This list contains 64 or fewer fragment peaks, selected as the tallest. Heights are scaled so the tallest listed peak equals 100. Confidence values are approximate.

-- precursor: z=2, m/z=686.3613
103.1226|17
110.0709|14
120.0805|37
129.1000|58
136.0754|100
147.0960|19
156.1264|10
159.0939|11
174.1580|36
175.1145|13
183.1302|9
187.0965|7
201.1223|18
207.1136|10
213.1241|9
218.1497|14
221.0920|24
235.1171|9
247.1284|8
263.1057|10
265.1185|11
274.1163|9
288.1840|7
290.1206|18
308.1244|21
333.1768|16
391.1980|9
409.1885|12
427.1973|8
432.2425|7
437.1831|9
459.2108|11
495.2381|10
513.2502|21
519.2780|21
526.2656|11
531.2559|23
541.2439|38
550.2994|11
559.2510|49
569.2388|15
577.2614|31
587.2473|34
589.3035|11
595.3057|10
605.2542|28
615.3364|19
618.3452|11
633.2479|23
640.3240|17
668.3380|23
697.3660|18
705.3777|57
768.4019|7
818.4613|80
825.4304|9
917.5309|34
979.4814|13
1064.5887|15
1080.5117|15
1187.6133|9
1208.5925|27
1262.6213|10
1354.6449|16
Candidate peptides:
1) NIYYITGESIKA - leaning
2) NIYYITGESLKA - doubtful
The sequence fits with Ile and with Leu.
Precursor neutral mass: 1370.708 Da
Labelled peaks, assuming the first: 136.08 is imm Y; 201.12 is y2-NH3; 218.15 is y2; 391.20 is b3; 705.38 is y7; 818.46 is y8

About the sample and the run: Proteolytic enzyme: trypsin.